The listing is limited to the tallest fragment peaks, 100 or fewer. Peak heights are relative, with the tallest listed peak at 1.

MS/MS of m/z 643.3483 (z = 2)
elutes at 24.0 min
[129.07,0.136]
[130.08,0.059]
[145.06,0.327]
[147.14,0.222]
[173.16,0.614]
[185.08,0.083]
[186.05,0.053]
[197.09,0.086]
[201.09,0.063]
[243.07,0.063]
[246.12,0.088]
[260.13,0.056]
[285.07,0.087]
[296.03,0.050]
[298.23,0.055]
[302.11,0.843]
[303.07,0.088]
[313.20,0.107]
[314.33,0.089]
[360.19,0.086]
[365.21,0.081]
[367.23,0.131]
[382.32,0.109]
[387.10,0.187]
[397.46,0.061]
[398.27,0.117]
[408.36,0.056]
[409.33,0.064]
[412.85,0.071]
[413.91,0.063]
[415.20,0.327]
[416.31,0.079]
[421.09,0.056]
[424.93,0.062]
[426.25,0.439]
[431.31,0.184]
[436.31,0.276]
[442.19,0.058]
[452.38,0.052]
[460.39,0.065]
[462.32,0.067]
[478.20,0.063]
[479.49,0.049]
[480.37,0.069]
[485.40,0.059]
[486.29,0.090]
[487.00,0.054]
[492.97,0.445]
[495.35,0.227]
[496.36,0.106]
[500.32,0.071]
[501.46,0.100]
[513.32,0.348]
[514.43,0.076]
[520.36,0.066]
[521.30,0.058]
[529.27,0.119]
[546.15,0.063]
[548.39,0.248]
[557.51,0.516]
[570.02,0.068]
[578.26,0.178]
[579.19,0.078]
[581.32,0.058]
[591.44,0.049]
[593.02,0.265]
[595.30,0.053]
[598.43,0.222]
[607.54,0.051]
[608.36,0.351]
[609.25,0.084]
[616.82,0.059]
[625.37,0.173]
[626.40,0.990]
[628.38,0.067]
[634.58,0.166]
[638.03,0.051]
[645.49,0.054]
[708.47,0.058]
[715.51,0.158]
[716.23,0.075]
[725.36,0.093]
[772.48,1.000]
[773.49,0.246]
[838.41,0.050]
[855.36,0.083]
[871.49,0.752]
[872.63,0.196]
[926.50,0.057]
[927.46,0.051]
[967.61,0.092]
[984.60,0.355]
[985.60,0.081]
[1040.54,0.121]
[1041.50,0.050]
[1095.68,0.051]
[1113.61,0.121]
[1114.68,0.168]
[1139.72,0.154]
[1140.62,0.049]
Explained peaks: y1 +K at 147.14, y2 +V at 246.12, y3 +N at 360.19, y4 +A at 431.31, y5 +F at 578.26, y6 +H at 715.51, y7 +G at 772.48, y8 +V at 871.49, y8^2 at 436.31, y9 +I at 984.60, y9^2 at 492.97, y10 +E at 1113.61, y10^2 at 557.51, y11^2 +A at 593.02, b2 +TA at 173.16, b3 +E at 302.11, b4 +I at 415.20, b7 +VGH at 708.47, b8 +F at 855.36, b9 +A at 926.50, b10 +N at 1040.54, b11 +V at 1139.72, y1-H2O at 129.07, y9-NH3 at 967.61, y10-H2O at 1095.68, a2 at 145.06, a5 at 486.29, p-H2O^2 at 634.58, b4 13C at 416.31, y5 13C at 579.19, y7 13C at 773.49, y8 13C at 872.63, y9 13C at 985.60, b10 13C at 1041.50, b11 13C at 1140.62
Peptide call: TAEIVGHFANVK
Certainty: 0.99
Modifications: none
Chemical formula: C58H92N16O17
Calculated monoisotopic mass: 1284.6826 Da
Precursor mass error: -0.5 ppm
Protein: Methyl-accepting chemotaxis sensory transducer (Ccel_0496, B8I6I6)
Taxon: Ruminiclostridium cellulolyticum
Measured neutral mass: 1284.682 Da
Residues whose order the peaks leave open: none

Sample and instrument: Sample conditions: organism: Ruminiclostridium cellulolyticum + Desulfovibrio vulgaris + Methanospirillum hungatei + Methanosaeta concilii; strain: H10 + Hildenborough + JF-1 + GP6; material: cells (quad-culture cell pellet); medium: modified VM medium with 10 g/L cellulose. Digest: trypsin. Precursors were fragmented using HCD; instrument: LTQ Orbitrap Elite. MS2 resolution: low (0.5 m/z tolerance).